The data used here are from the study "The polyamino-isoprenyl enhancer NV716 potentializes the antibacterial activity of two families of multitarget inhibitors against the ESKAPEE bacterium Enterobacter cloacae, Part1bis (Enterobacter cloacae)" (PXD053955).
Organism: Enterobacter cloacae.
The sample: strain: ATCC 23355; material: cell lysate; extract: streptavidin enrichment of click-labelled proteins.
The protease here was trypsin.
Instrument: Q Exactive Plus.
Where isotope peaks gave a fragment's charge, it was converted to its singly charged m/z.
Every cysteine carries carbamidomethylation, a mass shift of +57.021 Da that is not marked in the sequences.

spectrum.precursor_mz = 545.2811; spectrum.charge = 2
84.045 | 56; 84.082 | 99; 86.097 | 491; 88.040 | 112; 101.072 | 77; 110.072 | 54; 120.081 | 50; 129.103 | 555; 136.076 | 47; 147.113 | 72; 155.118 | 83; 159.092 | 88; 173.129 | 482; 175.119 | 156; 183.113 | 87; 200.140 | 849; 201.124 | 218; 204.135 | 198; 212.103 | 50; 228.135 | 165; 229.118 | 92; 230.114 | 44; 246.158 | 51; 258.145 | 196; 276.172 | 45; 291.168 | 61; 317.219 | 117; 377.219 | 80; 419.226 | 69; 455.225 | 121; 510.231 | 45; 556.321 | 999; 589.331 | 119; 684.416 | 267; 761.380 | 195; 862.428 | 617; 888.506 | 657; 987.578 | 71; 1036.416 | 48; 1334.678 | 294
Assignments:
147.113,y1
204.135,y2
291.168,y3
419.226,y4
589.331,y6
761.380,y8
862.428,y9
228.135,b2
129.103,y1-H2O
258.145,y5-NH3(2+)
200.140,a2
84.045,Imm-Q-NH3
84.082,Imm-K-NH3
86.097,Imm-L/I
88.040,Imm-D
101.072,Imm-Q
Hits:
  NITGDGLQSGK [almost certain]
Modifications: none; Error: +1.3 ppm; Organism: Enterobacter cloacae; Neutral mass: 1088.548 Da; Residues whose order the peaks leave open: N1-I2, G4-D5, G6-L7